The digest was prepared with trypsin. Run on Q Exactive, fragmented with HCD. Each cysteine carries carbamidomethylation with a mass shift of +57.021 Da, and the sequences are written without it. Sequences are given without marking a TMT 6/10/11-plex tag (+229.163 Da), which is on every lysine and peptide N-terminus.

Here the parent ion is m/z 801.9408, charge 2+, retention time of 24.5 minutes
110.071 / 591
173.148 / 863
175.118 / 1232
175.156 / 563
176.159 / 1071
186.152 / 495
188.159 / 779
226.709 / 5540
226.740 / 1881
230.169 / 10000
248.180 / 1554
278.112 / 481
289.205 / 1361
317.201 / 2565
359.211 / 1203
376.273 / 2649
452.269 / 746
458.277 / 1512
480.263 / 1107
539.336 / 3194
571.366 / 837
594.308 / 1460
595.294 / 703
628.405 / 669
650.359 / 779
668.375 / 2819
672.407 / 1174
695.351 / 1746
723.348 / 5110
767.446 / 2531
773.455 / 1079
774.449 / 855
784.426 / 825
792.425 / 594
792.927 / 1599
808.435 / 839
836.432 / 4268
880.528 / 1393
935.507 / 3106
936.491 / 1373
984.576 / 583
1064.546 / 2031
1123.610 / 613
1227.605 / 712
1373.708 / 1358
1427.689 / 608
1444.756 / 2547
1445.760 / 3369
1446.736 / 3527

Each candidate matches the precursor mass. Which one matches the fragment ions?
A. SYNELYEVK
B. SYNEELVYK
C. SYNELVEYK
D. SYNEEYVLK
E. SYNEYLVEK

SYNELVEYK, listed as C. Matched fragment ions of the b and y series: 10 for A, 10 for B, 14 for C, 8 for D and 8 for E.

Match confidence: firm
Peak identities: 230.169 intact tag, 278.112 int(YN), 289.205 a1, 317.201 b1, 376.273 y1, 452.269 a2, 480.263 b2, 539.336 y2, 594.308 b3, 650.359 y3-H2O, 668.375 y3, 695.351 a4, 723.348 b4, 767.446 y4, 792.927 p-H2O^2, 808.435 a5, 836.432 b5, 880.528 y5, 935.507 b6, 1064.546 b7, 1123.610 y7, 1227.605 b8